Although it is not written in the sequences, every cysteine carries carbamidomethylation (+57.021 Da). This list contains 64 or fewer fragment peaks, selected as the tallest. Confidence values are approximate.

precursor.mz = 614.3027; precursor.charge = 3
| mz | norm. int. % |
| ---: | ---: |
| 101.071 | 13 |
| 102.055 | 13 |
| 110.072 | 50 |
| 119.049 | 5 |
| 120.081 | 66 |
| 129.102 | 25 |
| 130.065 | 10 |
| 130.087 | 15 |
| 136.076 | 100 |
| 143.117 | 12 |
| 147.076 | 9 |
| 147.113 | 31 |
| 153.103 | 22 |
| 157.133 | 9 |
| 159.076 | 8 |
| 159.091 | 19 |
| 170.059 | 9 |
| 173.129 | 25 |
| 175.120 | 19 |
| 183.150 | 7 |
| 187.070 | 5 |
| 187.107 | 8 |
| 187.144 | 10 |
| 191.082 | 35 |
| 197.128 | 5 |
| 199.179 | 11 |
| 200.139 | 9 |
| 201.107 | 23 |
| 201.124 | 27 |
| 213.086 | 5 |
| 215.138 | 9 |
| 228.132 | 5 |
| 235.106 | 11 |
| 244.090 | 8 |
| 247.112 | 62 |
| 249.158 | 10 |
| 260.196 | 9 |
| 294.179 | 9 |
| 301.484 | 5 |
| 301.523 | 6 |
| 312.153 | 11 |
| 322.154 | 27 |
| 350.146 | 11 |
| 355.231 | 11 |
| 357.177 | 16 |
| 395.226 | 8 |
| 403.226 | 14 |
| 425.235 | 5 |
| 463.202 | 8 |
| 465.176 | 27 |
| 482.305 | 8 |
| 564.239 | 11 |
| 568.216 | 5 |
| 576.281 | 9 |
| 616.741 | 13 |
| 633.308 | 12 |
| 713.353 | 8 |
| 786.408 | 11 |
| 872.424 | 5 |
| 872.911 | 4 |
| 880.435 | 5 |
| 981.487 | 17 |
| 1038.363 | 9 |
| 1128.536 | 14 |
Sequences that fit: {"PMAYIHFTAEGEVTFK": 0.99}
Modified residues: none; Precursor error: -0.2 ppm; Backbone bonds with an ion: 9 of 15; Observed mass: 1839.886 Da; Specificity: one end was not made by the enzyme; Order not fixed by the main ion series: M2-Y4, A9-V13
Identified fragments: 147.113 is y1, 294.179 is y2, 395.226 is y3, 880.435 is y8, 981.487 is y9, 1128.536 is y10, 633.308 is y11++, 872.424 is y15++, 463.202 is b4, 576.281 is b5, 713.353 is b6, 357.177 is b6++, 129.102 is y1-H2O, 130.087 is y1-NH3, 201.107 is a2, 102.055 is immonium E, 110.072 is immonium H, 120.081 is immonium F, 136.076 is immonium Y

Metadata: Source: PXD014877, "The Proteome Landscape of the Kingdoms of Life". Sample conditions: organism: Gallus gallus; fraction: high-pH fraction 7. Digestion: trypsin. The spectra come from Q Exactive, and fragmentation was by HCD.